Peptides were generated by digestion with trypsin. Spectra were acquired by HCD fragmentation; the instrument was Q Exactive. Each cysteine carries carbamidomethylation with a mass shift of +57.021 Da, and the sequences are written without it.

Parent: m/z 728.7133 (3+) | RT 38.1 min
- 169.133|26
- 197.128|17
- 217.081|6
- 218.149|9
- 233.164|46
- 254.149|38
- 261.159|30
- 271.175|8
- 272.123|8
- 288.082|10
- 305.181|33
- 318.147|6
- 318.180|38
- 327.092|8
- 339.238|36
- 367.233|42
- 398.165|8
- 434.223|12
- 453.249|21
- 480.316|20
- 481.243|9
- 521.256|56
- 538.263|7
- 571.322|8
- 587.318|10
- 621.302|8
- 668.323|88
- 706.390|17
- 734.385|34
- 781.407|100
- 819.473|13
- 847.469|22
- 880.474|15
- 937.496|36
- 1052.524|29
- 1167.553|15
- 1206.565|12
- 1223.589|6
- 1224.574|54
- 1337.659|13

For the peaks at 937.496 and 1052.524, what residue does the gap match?
The spacing of 115.028 matches asparagine (N) with deamidation, whose residue mass is 115.027.

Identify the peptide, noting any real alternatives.
IFGYPVGIIGN[Deamidated]N[Deamidated]GVLFSESAK
Chance of being right: 99%

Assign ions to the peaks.
169.133: PV-CO internal | 197.128: PV internal | 217.081: SE internal | 218.149: y2 | 233.164: a2 | 254.149: PVG internal | 261.159: b2 | 272.123: N[Deamidated]GV internal | 288.082: GN[Deamidated]N[Deamidated] internal | 305.181: y3 | 318.147: GYP internal | 318.180: b3 | 367.233: PVGI internal | 434.223: y4 | 453.249: a4 | 480.316: PVGII internal | 481.243: b4 | 521.256: y5 | 668.323: y6 | 706.390: a7 | 734.385: b7 | 781.407: y7 | 819.473: a8 | 847.469: b8 | 880.474: y8 | 937.496: y9 | 1052.524: y10 | 1167.553: y11 | 1206.565: y12-H2O | 1224.574: y12 | 1337.659: y13

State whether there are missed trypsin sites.
No missed cleavages.

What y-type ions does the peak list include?
y2, y3, y4, y5, y6, y7, y8, y9, y10, y11, y12 and y13.

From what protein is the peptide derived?
Methylcrotonoyl-CoA carboxylase beta chain, mitochondrial (Mccc2, Q3ULD5), residues 362 to 382.